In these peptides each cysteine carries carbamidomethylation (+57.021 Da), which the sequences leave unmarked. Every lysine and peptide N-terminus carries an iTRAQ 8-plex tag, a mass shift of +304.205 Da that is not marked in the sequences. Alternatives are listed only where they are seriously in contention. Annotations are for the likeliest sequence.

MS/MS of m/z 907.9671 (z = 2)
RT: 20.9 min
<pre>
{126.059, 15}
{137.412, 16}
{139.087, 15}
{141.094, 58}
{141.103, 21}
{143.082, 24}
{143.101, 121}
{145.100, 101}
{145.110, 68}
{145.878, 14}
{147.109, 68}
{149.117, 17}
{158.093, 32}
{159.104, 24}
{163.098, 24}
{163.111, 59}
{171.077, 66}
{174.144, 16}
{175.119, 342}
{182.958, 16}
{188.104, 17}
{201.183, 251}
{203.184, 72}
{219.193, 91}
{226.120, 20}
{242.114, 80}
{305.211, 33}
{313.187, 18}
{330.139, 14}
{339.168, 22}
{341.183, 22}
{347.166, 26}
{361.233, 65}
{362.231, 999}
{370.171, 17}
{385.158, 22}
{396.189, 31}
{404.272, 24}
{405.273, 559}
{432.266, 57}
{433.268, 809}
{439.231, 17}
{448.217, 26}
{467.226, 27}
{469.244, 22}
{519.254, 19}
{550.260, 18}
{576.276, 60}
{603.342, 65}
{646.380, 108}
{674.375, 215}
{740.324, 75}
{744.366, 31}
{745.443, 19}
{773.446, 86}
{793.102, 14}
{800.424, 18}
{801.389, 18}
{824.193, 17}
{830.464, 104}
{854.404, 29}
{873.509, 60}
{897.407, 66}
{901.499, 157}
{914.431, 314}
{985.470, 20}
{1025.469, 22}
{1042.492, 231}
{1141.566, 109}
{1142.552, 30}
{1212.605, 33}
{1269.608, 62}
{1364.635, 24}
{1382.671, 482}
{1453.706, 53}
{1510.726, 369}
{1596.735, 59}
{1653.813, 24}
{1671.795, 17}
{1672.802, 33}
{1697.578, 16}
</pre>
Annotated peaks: 143.082 is int(P(ox)G-CO), 158.093 is y1-NH3, 171.077 is int(P(ox)G), 175.119 is y1, 226.120 is int(GPA), 242.114 is int(AP(ox)G), 305.211 is whole tag, 330.139 is y3-NH3, 339.168 is int(AP(ox)GP), 341.183 is int(P(ox)GAV), 347.166 is y3, 362.231 is b1, 396.189 is int(P(ox)GPAG), 405.273 is a2, 433.268 is b2, 448.217 is y4, 467.226 is int(P(ox)GPAGA), 469.244 is int(P(ox)GAVGA), 519.254 is y5, 576.276 is y6, 603.342 is b4, 646.380 is a5, 674.375 is b5, 744.366 is y8, 773.446 is b6, 801.389 is y9, 830.464 is b7, 873.509 is a8, 897.407 is y10-NH3, 901.499 is b8, 914.431 is y10, 985.470 is y11, 1025.469 is y12-NH3, 1042.492 is y12, 1141.566 is y13, 1212.605 is y14, 1269.608 is y15, 1364.635 is y16-H2O, 1382.671 is y16, 1453.706 is y17
Peptide: GAP(ox)GAVGAP(ox)GPAGATGDR (confidence 90%)
Elemental formula: C68[13C]7H123N24[15N]O27; Explained intensity: 73%; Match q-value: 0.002; Protein's organism: Homo sapiens; Neutral mass: 1813.920 Da

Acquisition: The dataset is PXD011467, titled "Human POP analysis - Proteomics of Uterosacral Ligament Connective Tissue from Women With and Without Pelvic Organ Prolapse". Species of origin: Homo sapiens. Proteins were proteolysed with trypsin. Source instrument: Q Exactive.